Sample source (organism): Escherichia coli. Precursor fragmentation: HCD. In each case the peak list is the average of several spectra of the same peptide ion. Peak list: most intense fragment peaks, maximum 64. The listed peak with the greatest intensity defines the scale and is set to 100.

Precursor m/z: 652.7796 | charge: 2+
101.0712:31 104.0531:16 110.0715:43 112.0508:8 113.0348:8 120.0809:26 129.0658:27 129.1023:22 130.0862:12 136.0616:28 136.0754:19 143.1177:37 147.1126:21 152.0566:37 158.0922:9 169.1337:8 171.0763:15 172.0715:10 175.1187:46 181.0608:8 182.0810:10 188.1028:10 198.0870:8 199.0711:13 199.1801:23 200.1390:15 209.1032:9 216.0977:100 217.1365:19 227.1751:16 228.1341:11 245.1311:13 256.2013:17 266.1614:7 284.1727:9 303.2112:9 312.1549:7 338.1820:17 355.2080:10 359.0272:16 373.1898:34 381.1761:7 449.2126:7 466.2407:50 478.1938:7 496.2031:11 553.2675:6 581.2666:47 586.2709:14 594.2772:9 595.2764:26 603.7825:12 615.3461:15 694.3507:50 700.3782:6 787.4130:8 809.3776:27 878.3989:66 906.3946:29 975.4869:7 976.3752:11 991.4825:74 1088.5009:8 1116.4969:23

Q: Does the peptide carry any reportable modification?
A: Yes, modified as follows: phosphorylation on S4.

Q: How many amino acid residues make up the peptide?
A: It has 10 residues.

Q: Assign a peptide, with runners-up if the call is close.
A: TNLS[Phospho]DLDQYR, firm, 99%

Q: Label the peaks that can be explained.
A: 101.0712 -> immonium Q | 136.0754 -> immonium Y | 158.0922 -> y1-NH3 | 175.1187 -> y1 | 188.1028 -> a2 | 198.0870 -> b2-H2O | 199.0711 -> b2-NH3 | 200.1390 -> internal NL-CO | 216.0977 -> b2 | 228.1341 -> internal NL | 312.1549 -> b3-NH3 | 338.1820 -> y2 | 449.2126 -> y3-NH3 | 466.2407 -> y3 | 553.2675 -> y9-H3PO4++ | 581.2666 -> y4 | 694.3507 -> y5 | 809.3776 -> y6 | 878.3989 -> y7-H3PO4 | 976.3752 -> y7 | 991.4825 -> y8-H3PO4

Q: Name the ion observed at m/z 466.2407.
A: m/z 466.2407 = y3; the last 3 residues (QYR), charge 1+.